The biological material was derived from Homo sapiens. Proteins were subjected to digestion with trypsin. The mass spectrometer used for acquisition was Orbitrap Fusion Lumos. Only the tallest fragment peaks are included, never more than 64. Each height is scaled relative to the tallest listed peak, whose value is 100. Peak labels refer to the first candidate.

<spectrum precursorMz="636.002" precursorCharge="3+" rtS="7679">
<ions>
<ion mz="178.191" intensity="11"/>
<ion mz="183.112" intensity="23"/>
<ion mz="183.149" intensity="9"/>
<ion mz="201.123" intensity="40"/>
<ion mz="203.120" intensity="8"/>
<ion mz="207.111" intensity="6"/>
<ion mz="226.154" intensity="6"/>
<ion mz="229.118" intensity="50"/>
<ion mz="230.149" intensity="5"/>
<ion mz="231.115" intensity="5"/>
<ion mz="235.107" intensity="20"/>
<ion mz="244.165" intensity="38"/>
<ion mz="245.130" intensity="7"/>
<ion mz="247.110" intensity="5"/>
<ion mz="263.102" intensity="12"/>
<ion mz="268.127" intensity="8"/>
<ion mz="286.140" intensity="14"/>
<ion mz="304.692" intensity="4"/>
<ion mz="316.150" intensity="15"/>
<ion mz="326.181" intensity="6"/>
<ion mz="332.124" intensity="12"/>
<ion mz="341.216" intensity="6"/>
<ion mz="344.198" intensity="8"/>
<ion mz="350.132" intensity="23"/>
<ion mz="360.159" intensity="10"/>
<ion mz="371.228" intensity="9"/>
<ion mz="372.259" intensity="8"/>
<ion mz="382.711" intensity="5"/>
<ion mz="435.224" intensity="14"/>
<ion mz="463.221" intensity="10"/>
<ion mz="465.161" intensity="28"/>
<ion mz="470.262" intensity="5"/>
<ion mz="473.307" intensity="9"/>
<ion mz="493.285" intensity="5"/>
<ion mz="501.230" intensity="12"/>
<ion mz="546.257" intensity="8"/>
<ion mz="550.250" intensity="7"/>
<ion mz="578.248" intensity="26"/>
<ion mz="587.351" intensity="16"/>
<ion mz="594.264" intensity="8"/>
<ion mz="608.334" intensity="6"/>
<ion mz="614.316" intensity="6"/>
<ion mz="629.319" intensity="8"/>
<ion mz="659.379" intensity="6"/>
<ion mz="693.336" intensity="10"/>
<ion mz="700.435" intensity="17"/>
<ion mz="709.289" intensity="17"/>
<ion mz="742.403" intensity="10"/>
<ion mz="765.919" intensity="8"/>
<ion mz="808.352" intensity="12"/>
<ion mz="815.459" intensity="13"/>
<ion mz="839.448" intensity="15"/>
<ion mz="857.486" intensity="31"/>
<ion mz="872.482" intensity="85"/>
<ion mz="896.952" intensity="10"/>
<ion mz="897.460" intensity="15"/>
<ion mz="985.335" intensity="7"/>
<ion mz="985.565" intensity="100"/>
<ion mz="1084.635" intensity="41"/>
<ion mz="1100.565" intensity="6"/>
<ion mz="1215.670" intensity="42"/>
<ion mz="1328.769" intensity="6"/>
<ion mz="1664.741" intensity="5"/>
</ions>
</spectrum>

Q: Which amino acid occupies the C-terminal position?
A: K = lysine.

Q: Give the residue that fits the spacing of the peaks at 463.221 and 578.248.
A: The spacing of 115.027 matches aspartate (D), whose residue mass is 115.027.

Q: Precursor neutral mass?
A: Subtract 1.00728 from the m/z and multiply the result by 3: 1904.984 Da.

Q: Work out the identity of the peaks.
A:
244.165	y2
372.259	y3
473.307	y4
587.351	y5
700.435	y6
815.459	y7
872.482	y8
985.565	y9
493.285	y9 2+
1084.635	y10
1215.670	y11
608.334	y11 2+
1328.769	y12
765.919	y14 2+
839.448	y15 2+
896.952	y16 2+
229.118	b2
463.221	b4
578.248	b5
226.154	y2-H2O
201.123	a2
435.224	a4
550.250	a5
203.120	MV-CO internal
207.111	FS-CO internal
230.149	TK internal
231.115	MV internal
235.107	FS internal
245.130	IM internal
263.102	DF internal
286.140	LGD internal
316.150	SDI internal
332.124	DFS-H2O internal
344.198	IMV internal
350.132	DFS internal
360.159	DIM internal
465.161	DFSD internal
897.460	y16 2+ isotope

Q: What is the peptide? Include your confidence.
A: {"IDFSDIMVLGDINTKPK": "firm, 99%"}

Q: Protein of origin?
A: Solute carrier family 12 member 2 (SLC12A2, P55011), residues 1081 to 1097.

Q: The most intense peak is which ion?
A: At m/z 985.565: y9, corresponding to the last 9 residues (LGDINTKPK), charge 1+.